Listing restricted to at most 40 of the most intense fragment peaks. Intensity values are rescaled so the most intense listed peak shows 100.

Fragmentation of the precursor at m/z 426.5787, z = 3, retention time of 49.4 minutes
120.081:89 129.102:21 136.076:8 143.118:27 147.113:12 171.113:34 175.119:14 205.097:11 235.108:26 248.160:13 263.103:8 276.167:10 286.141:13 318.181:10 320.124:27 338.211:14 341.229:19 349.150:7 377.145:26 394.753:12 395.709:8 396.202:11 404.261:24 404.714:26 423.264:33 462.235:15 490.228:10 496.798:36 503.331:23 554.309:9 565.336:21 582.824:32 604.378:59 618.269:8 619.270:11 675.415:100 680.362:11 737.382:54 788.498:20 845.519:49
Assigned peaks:
y1	175.12
y2	276.17
y3	404.26
y4	503.33
y5	604.38
y6	675.42
y6++	338.21
y7	788.50
y7++	394.75
y8	845.52
y8++	423.26
y9++	496.80
y10++	554.31
y11++	582.82
b2	171.11
b3	286.14
b5	490.23
a2	143.12
a5	462.24
internal FG	205.10
internal DF-CO	235.11
internal DF	263.10
internal FGL	318.18
internal GDF	320.12
internal GDFG	377.15
imm F	120.08
Call: IGDFGLATVKTR - high, 99%
Modifications: none
Molecular formula: C57H96N16O17
Calculated monoisotopic mass: 1276.7139 Da
Matched intensity: 76%
Bond coverage: 11 of 11
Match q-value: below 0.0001
Organism: Mus musculus
Residues whose order the peaks leave open: none

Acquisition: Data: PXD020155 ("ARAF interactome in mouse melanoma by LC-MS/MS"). Sample source (organism): Mus musculus. Recorded for this sample: strain: NRAS-mutated mouse melanoma cells; material: cultured melanoma cells; medium: HAM F-12 with 10% fetal bovine serum; extract: anti-ARAF immunoprecipitation, on-bead tryptic digest. Enzymatic digestion was performed using trypsin. Recorded with HCD fragmentation (instrument: Q Exactive HF-X).